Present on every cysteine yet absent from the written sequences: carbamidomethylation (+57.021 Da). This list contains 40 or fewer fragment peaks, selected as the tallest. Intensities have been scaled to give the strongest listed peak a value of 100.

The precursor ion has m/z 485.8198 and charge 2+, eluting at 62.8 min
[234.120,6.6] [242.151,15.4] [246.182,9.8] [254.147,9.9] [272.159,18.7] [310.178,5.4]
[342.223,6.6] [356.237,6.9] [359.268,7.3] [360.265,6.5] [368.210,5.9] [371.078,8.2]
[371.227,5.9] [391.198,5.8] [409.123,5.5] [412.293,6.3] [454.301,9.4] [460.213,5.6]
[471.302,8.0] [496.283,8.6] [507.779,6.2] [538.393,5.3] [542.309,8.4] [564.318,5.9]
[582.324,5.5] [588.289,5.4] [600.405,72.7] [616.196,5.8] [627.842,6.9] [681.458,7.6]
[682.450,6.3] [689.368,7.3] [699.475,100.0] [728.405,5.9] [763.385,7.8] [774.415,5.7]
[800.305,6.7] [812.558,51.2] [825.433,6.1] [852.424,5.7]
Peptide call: SAIVLQIVK
Match confidence: confident
Mods: none | Calculated monoisotopic mass: 969.6223 Da | Intensity explained: 62% | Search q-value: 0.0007 | Residues whose order the peaks leave open: S1-A2, L5-Q6, V8-K9
Peak annotations: 246.18 [y2], 359.27 [y3], 600.41 [y5], 699.48 [y6], 812.56 [y7], 272.16 [b3], 371.23 [b4], 682.45 [y6-NH3], 254.15 [b3-H2O], 242.15 [int(LQ)], 454.30 [int(IVLQ)]

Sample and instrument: The sample was prepared from Flavobacterium johnsoniae. Sample details: medium: CYE medium. For digestion, trypsin was used. Run on timsTOF Pro.